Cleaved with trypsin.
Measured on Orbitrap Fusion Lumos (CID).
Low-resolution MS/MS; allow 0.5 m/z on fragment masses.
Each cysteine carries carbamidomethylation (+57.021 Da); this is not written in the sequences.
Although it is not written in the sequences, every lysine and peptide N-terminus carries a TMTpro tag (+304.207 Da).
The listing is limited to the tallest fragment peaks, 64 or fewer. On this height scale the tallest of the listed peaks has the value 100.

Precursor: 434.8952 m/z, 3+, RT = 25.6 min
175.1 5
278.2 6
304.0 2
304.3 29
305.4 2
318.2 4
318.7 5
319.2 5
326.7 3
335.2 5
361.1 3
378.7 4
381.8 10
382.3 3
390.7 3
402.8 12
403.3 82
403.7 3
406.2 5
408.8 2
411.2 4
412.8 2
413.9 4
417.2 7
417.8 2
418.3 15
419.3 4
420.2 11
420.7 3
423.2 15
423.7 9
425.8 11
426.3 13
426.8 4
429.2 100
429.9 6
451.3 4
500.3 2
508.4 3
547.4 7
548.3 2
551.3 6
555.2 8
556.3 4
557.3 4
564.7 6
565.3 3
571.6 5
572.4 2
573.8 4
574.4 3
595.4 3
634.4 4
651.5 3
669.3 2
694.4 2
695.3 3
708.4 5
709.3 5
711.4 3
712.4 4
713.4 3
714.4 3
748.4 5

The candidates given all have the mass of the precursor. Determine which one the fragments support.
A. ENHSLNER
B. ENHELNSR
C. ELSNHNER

C
A count of matched b and y ions gives 7 for A, 4 for B and 13 for C.

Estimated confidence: 0.99
Peak annotations: p-18(3+) 429.2; y2 304.3; y3 418.3; y7-18(2+) 426.3; y4 555.2; b2 547.4; y4(2+) 278.2; y5(2+) 335.2; y1 175.1; b4 748.4; y3 iso1 419.3; b3 634.4; y4 iso1 556.3; y5 669.3; b2 iso1 548.3